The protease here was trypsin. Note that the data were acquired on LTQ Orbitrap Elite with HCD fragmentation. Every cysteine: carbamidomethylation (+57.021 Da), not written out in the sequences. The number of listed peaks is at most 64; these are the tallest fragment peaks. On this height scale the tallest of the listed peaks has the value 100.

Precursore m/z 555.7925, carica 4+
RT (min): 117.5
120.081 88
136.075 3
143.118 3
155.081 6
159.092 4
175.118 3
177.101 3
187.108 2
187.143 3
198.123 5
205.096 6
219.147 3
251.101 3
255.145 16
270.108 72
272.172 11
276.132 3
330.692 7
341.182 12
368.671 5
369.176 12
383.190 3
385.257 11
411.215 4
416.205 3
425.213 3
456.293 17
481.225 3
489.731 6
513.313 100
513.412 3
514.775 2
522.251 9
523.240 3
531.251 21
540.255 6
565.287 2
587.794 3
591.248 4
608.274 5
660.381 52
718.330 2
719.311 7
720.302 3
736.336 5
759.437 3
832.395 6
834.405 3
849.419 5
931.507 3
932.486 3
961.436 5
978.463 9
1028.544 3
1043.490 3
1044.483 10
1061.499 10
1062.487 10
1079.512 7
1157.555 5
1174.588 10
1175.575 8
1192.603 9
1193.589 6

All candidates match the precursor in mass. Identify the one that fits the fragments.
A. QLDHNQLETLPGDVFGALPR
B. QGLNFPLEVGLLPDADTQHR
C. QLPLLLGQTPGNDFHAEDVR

A fits best.

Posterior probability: 99%
Peak labels:
  120.081 immonium F
  155.081 internal PG
  175.118 y1
  177.101 internal FG-CO
  205.096 internal FG
  255.145 y2-NH3
  270.108 internal PGD
  272.172 y2
  276.132 internal FGA
  330.692 y6++
  368.671 b6++
  369.176 internal PGDV
  383.190 internal LPGD
  385.257 y3
  416.205 b7-H2O++
  425.213 b7++
  456.293 y4
  481.225 b8-NH3++
  489.731 b8++
  513.313 y5
  514.775 y10++
  531.251 b9-H2O++
  540.255 b9++
  587.794 b10-H2O++
  591.248 b5-NH3
  608.274 b5
  660.381 y6
  718.330 b6-H2O
  719.311 b6-NH3
  736.336 b6
  759.437 y7
  832.395 b7-NH3
  849.419 b7
  931.507 y9
  932.486 y17++
  961.436 b8-NH3
  978.463 b8
  1028.544 y10
  1061.499 b9-H2O
  1062.487 b9-NH3
  1079.512 b9
  1174.588 b10-H2O
  1175.575 b10-NH3
  1192.603 b10